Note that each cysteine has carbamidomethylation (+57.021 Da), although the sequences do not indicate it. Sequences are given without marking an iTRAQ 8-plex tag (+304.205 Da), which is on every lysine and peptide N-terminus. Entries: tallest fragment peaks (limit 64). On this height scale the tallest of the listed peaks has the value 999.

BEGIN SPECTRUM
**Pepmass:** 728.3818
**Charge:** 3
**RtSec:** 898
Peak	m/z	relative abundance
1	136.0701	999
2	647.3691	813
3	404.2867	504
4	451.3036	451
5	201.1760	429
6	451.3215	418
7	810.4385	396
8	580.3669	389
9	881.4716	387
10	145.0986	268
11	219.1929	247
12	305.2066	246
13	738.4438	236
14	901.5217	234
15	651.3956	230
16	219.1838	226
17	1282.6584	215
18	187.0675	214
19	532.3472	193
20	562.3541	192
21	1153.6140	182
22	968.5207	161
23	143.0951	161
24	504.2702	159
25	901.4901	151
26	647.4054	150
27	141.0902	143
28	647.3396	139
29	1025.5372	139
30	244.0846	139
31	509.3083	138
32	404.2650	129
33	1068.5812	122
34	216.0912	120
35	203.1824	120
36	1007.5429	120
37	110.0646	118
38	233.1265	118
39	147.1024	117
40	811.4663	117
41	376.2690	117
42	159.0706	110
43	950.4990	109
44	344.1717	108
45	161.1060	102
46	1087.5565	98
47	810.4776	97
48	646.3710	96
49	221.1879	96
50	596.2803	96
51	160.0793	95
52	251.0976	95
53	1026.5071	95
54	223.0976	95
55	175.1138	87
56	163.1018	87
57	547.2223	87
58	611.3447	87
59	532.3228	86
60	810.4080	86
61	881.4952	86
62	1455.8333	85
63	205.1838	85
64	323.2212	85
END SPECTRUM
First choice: VQDYASGAGEYSAEK
Certainty: 99%
Not ruled out: nothing close
Formula: C81[13C]14H147N23[15N]2O33
Intensity explained: 38%
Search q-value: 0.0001
Order not fixed by the main ion series: G9-E10
Fragment matches:
b1	404.2867
y1	451.3215
b2	532.3472
y2-H2O	562.3541
y2	580.3669
b3	647.3691
y3	651.3956
y4	738.4438
b4	810.4385
b5	881.4716
y5	901.4901
b6-H2O	950.4990
b6	968.5207
b7	1025.5372
y7	1087.5565
b10	1282.6584

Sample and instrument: The analysed material came from Arachis hypogaea. Digested with trypsin. Tandem mass spectra were obtained on TripleTOF 5600.